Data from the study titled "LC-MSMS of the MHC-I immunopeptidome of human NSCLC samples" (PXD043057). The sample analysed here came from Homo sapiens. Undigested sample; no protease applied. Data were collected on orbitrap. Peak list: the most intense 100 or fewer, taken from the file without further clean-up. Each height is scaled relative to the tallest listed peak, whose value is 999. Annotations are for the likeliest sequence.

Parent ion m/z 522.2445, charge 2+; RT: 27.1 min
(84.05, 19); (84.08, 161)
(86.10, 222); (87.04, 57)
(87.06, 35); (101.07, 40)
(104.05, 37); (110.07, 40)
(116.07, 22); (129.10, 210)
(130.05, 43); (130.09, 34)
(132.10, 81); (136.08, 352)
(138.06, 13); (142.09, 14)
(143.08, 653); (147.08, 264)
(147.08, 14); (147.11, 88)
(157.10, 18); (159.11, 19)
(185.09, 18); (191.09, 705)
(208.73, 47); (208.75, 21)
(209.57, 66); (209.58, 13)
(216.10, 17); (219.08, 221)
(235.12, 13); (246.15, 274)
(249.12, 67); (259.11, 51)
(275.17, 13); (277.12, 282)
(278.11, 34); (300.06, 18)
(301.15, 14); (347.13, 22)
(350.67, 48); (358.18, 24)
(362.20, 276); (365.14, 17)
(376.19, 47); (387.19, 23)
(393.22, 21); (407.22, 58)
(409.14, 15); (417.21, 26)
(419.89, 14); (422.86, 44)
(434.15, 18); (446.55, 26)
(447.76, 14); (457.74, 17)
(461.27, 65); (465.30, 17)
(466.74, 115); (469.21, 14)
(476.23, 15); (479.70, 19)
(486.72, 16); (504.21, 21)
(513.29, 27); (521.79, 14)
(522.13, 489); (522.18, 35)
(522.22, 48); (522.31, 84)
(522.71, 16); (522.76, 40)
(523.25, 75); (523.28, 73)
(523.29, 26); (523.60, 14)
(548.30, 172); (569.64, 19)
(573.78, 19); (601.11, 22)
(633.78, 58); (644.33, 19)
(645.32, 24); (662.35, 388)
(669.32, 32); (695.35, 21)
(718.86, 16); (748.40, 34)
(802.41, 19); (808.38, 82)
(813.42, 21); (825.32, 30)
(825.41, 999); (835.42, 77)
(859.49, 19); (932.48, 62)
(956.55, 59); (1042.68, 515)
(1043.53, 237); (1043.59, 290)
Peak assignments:
  147.11 y1 +K
  275.17 y2 +Q
  362.20 y3 +S
  461.27 y4 +V
  548.30 y5 +S
  662.35 y6 +N
  825.41 y7 +Y
  219.08 b2 +SM
  129.10 y1-H2O
  130.09 y1-NH3
  644.33 y6-H2O
  645.32 y6-NH3
  808.38 y7-NH3
  191.09 a2
  216.10 int(SQ)
  278.11 int(YN)
  301.15 int(NSV)
  347.13 int(YNS-H2O)
  365.14 int(YNS)
  84.05 immonium Q-NH3
  84.08 immonium K-NH3
  87.06 immonium N
  101.07 immonium Q
  104.05 immonium M
  136.08 immonium Y
Peptide: SMYNSVSQK (near certain)
Formula: C43H70N12O16S
Precursor mass error: -0.9 ppm
Matched intensity: 43%
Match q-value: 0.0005
Source protein: Cap-specific mRNA (nucleoside-2'-O-)-methyltransferase 1 (CMTR1, Q8N1G2)
Location: 85-93
Protein's organism: Homo sapiens
Neutral mass: 1042.474 Da
Order taken from the database: S1-M2